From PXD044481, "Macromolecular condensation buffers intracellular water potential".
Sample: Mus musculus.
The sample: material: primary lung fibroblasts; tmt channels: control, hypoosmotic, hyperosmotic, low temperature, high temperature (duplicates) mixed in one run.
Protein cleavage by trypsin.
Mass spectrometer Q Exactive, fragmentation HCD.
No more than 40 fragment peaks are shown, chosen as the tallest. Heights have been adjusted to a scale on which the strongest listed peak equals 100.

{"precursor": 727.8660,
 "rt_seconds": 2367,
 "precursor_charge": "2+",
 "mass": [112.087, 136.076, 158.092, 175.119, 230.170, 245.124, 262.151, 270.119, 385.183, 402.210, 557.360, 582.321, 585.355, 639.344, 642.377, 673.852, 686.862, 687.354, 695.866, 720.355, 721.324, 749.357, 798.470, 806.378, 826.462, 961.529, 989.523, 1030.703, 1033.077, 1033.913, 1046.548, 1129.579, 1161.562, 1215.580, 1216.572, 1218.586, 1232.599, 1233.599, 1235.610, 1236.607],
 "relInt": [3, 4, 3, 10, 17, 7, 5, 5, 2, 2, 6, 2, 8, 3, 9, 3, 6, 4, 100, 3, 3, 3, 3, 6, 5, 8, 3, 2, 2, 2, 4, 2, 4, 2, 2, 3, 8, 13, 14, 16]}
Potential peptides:
#1 [Acetyl]-ANK[TMT6plex]GPSYGM[Oxidation]SR (0.99)
Mods: acetylation on the N-terminus, a TMT 6/10/11-plex tag on K3 and oxidation on M9
Calculated mass: 1453.7187 Da
Precursor error: -0.8 ppm
Bond coverage: 7 of 10
Source protein: Transgelin (Tagln, P37804)
Protein positions: 2-12
Taxon: Mus musculus
Ions assigned:
- imm. R-NH3, 112.087
- imm. Y, 136.076
- y1-NH3, 158.092
- y1, 175.119
- intact tag, 230.170
- y2-NH3, 245.124
- y2, 262.151
- y4-CH4SO, 402.210
- a3, 557.360
- b3, 585.355
- b4, 642.377
- precursor-CH4SO^2, 695.866
- y7-CH4SO, 749.357
- a6, 798.470
- y8-CH4SO, 806.378
- b6, 826.462
- a7, 961.529
- b7, 989.523
- b8, 1046.548
- b9-CH4SO, 1129.579